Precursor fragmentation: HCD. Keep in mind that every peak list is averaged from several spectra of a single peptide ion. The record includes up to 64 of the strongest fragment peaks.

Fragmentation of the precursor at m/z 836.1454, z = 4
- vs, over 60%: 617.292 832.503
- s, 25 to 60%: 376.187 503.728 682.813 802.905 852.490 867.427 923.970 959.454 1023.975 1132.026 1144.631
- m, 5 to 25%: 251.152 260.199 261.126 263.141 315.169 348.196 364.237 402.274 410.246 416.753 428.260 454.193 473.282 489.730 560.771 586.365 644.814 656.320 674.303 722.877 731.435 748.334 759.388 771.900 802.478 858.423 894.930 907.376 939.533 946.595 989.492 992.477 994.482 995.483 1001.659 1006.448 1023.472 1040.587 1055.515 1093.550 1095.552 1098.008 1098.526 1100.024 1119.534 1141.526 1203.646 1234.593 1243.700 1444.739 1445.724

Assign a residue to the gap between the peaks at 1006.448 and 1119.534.
The match is leucine or isoleucine (L/I): gap 113.086, residue mass 113.084.

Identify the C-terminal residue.
Lysine [K].

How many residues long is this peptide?
Its length is 30 residues.

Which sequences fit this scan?
MDSIHGHEVLNMMIESGEQYTHASLEAAIK 99%

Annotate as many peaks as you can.
260.199 y2, 402.274 y4, 731.435 y7, 802.478 y8, 939.533 y9, 1040.587 y10, 1203.646 y11, 759.388 y14²⁺, 802.905 y15²⁺, 867.427 y16²⁺, 923.970 y17²⁺, 989.492 y18²⁺, 907.376 b8, 454.193 b8²⁺, 1006.448 b9, 503.728 b9²⁺, 1119.534 b10, 617.292 b11²⁺, 682.813 b12²⁺, 748.334 b13²⁺, 858.423 y16-H2O²⁺, 674.303 b12-NH3²⁺, 251.152 internal-IH

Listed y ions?
y2, y4, y7, y8, y9, y10, y11, y14, y15, y16, y17 and y18.

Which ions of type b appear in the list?
b8, b9, b10, b11, b12 and b13.

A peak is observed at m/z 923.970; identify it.
m/z 923.970 is assigned as y17²⁺, that is, the last 17 residues (IESGEQYTHASLEAAIK), charge 2+.

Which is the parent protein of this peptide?
Uncharacterized protein YecH (yecH, P46887), residues 1 to 30.